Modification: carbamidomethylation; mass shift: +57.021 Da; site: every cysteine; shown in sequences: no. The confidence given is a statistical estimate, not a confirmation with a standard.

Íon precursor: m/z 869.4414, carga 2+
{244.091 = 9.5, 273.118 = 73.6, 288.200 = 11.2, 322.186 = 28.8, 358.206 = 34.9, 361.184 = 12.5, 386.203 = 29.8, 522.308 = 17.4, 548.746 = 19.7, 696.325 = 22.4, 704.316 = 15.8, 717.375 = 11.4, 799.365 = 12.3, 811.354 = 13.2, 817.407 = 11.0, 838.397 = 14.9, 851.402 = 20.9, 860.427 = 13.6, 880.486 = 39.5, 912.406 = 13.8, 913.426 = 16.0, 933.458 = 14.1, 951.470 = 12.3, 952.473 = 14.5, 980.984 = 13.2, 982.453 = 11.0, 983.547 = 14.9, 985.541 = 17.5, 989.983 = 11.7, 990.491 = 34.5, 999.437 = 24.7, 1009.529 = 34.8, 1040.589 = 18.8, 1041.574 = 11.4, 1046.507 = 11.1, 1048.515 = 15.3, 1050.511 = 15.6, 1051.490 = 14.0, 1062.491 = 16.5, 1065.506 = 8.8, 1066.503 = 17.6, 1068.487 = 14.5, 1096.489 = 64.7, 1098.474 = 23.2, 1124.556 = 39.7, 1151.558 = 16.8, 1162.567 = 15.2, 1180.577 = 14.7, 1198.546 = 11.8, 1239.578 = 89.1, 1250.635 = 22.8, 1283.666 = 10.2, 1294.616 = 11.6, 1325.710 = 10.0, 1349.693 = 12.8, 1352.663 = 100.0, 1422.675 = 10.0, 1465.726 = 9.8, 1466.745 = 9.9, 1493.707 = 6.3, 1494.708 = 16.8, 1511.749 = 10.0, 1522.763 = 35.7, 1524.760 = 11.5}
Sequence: SQGILDDEGSTLSFLR
Confidence in the match: probable
Competing matches: none found
Modifications: none; Formula: C74H120N20O28; Bond coverage: 9 of 15; Protein: DUF1995 domain-containing protein (PHATR_44212, B5Y5Q7); Organism: Phaeodactylum tricornutum; Neutral mass: 1736.868 Da
Explained peaks: 273.118 b3 | 288.200 y2 | 358.206 a4 | 386.203 b4 | 522.308 y4 | 817.407 y15-NH3++ | 860.427 parent-H2O++ | 880.486 y8 | 1009.529 y9 | 1124.556 y10 | 1198.546 b12-H2O | 1239.578 y11 | 1352.663 y12 | 1465.726 y13 | 1522.763 y14

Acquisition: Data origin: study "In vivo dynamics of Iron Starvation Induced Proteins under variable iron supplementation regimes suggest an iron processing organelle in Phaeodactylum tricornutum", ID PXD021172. Organism of origin: Phaeodactylum tricornutum. Experimental condition: material: cells. Proteins were proteolysed with trypsin. Spectra from Q Exactive Plus.